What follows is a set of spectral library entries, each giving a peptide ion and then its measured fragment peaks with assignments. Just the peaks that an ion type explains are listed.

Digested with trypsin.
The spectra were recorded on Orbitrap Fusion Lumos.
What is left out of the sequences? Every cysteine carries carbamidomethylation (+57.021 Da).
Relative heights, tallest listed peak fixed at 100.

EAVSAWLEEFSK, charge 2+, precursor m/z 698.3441
129.102(97) (y1-H2O+)
130.086(18) (y1-NH3+)
143.118(19) (int AV-CO)
147.112(41) (y1+)
159.076(23) (int SA)
159.092(48) (imm W)
169.097(24) (int VS-H2O)
171.113(20) (int AV)
173.092(53) (a2+)
183.076(35) (b2-H2O+)
187.108(24) (int VS)
201.087(85) (b2+)
215.139(38) (int LE-CO)
234.145(20) (y2+)
243.133(29) (int LE)
282.145(20) (b3-H2O+)
300.158(16) (b3+)
345.155(22) (int SAW)
369.178(19) (b4-H2O+)
381.213(32) (y3+)
440.215(19) (b5-H2O+)
510.255(27) (y4+)
639.299(60) (y5+)
752.381(74) (y6+)
938.462(100) (y7+)
1009.500(50) (y8+)
1096.531(95) (y9+)
1195.592(26) (y10+)
Confidence: very high

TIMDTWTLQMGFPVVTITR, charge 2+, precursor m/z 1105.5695
159.091(33) (imm W)
175.119(66) (y1+)
187.144(46) (a2+)
197.128(23) (b2-H2O+)
201.123(21) (int VT)
215.139(44) (b2+)
296.197(19) (int PVV)
348.122(23) (int MDT)
443.198(17) (b4-H2O+)
490.300(23) (y4+)
730.324(20) (b6-H2O+)
785.491(64) (y7+)
932.562(24) (y8+)
989.576(100) (y9+)
1120.619(77) (y10+)
1231.655(41) (y11-NH3+)
1248.677(85) (y11+)
1361.755(44) (y12+)
1462.802(75) (y13+)
Confidence: very high

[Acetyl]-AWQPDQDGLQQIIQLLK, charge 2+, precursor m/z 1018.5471
159.092(100) (imm W)
185.092(4) (int PD-CO)
213.087(9) (int PD)
227.176(5) (int II)
242.151(10) (int LQ)
260.198(13) (y2+)
300.136(31) (b2+)
315.147(35) (int WQ)
341.147(16) (int QPD)
355.236(13) (int QII)
370.209(4) (int LQQ)
373.284(12) (y3+)
456.176(21) (int PDQD)
484.316(6) (y4-NH3+)
501.343(15) (y4+)
513.199(8) (int PDQDG)
614.429(18) (y5+)
626.282(7) (int PDQDGL)
727.511(10) (y6+)
796.448(4) (y14-NH3++)
804.959(7) (y14++)
855.579(10) (y7+)
859.978(4) (y15-H2O++)
966.615(5) (y8-NH3+)
983.638(9) (y8+)
1153.745(15) (y10+)
1268.773(11) (y11+)
1379.783(6) (y12-NH3+)
1396.836(7) (y12+)
1591.891(5) (y14-NH3+)
1608.922(43) (y14+)
Confidence: very high

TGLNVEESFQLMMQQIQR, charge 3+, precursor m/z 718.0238
175.119(61) (y1+)
286.147(11) (y2-NH3+)
303.177(17) (y2+)
416.264(15) (y3+)
544.322(29) (y4+)
672.379(52) (y5+)
803.419(100) (y6+)
812.381(16) (b8-H2O+)
830.398(23) (b8+)
934.461(82) (y7+)
977.444(11) (b9+)
1047.535(44) (y8+)
1105.522(24) (b10+)
1175.610(13) (y9+)
Confidence: very high